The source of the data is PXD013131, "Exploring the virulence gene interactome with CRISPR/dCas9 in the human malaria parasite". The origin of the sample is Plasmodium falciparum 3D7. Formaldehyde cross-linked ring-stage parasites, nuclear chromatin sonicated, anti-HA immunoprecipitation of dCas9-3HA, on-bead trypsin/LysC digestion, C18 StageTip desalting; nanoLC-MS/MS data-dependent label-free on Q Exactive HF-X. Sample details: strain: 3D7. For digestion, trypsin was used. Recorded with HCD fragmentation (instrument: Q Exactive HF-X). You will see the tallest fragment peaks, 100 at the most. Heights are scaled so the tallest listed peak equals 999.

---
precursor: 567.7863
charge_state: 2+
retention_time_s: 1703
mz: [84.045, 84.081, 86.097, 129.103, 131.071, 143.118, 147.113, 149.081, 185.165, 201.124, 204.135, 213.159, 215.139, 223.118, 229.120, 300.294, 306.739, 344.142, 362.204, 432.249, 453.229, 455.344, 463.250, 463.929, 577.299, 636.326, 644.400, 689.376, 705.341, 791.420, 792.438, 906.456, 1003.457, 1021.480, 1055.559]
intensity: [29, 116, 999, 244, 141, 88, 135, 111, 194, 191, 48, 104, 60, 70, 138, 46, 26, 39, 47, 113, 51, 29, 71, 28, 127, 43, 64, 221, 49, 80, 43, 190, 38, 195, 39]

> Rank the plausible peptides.
IDDTLNTSQK - very strong, 99%

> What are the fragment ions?
84.05 Q-17 immonium | 84.08 K-17 immonium | 86.10 L/I immonium | 129.10 y1-18 | 147.11 y1 | 201.12 a2 | 215.14 internal TL | 229.12 b2 | 344.14 b3 | 362.20 y3 | 463.25 y4 | 577.30 y5 | 791.42 y7 | 906.46 y8 | 1003.46 y9-18 | 1021.48 y9

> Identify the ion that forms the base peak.
m/z 86.097, ion L/I immonium, the immonium ion of leucine or isoleucine.